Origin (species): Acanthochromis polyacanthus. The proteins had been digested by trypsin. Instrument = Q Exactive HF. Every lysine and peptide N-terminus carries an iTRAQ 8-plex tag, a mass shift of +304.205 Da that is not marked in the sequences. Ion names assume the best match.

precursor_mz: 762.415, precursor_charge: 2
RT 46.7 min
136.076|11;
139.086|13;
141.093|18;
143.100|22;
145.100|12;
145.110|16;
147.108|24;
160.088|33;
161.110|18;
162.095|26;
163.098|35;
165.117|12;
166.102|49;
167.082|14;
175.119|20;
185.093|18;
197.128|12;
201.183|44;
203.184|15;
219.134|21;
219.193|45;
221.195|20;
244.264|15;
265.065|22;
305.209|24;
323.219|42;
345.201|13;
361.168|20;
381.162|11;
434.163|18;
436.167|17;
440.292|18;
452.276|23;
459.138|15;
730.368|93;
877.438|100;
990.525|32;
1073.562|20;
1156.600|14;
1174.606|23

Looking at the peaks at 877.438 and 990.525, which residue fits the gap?
Difference 113.087, in line with leucine or isoleucine (L/I) (residue mass 113.084).

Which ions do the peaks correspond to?
y2 +LS = 219.134; b1 +F = 452.276; b3 +YD = 730.368; b4 +F = 877.438; b5 +I = 990.525; b6-H2O = 1073.562; b7-H2O = 1174.606; imm(Y) = 136.076

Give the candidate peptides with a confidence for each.
* FYDFITTILS - near certain

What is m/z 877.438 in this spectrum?
m/z 877.438 represents b4, namely the first 4 residues (FYDF), charge 1+.

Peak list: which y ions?
y2.